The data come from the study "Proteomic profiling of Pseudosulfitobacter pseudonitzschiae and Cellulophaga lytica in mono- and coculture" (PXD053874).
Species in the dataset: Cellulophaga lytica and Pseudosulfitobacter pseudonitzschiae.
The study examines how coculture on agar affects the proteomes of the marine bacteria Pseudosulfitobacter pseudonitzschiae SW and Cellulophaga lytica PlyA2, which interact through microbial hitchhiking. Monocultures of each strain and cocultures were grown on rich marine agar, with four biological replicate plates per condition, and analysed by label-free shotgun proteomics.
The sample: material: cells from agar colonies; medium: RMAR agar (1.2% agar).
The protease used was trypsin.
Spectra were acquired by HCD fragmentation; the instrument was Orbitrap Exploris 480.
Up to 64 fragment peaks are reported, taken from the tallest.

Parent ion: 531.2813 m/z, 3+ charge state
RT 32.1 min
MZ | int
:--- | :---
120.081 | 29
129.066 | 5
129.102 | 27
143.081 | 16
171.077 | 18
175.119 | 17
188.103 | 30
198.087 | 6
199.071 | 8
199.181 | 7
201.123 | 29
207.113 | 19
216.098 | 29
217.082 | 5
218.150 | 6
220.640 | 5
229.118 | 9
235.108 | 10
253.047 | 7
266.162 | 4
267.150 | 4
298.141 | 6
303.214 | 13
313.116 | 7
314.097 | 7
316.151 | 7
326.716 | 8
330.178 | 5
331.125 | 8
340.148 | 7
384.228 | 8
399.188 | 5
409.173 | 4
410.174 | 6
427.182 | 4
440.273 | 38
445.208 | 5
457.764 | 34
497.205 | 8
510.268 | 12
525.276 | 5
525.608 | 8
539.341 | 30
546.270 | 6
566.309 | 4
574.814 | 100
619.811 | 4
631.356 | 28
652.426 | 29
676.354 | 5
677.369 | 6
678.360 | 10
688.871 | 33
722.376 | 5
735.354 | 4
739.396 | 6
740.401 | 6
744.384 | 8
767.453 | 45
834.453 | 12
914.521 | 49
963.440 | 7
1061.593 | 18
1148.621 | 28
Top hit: NTDISFFDLVHKR
Certainty: 99%
Molecular formula: C72H110N20O21; Calculated monoisotopic mass: 1590.8154 Da; Cleavages seen: 12 of 12; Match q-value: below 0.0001; Measured neutral mass: 1590.822 Da; Order not fixed by the main ion series: none
Annotation: 175.12 y1 | 303.21 y2 | 440.27 y3 | 220.64 y3++ | 539.34 y4 | 652.43 y5 | 326.72 y5++ | 767.45 y6 | 384.23 y6++ | 914.52 y7 | 457.76 y7++ | 1061.59 y8 | 1148.62 y9 | 574.81 y9++ | 631.36 y10++ | 688.87 y11++ | 739.40 y12++ | 216.10 b2 | 331.13 b3 | 198.09 b2-H2O | 199.07 b2-NH3 | 313.12 b3-H2O | 314.10 b3-NH3 | 427.18 b4-NH3 | 188.10 a2 | 525.28 precursor-H2O+++ | 525.61 precursor-NH3+++ | 201.12 int. IS | 207.11 int. SF-CO | 217.08 int. TD | 229.12 int. DI | 235.11 int. SF | 266.16 int. HK | 298.14 int. DIS-H2O | 316.15 int. DIS | 410.17 int. FFD | 497.21 int. SFFD | 120.08 immonium F